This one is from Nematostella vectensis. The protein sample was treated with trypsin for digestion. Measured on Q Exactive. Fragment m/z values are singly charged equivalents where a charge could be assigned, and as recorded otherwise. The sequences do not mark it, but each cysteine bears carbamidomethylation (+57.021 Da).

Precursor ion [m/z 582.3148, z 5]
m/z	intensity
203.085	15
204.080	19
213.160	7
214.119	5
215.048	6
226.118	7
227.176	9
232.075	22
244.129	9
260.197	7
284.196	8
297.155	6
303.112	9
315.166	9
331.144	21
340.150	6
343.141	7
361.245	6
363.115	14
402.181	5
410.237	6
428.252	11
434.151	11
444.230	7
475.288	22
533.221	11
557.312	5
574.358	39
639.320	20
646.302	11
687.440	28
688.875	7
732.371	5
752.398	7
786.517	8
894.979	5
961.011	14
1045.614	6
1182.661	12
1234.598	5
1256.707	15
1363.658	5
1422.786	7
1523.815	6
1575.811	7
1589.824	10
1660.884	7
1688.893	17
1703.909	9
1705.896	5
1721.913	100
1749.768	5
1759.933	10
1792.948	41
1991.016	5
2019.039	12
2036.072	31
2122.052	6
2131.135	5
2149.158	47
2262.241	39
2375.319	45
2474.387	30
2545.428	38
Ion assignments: none made
What it could be: no reliable match
Neutral mass: 2906.538 Da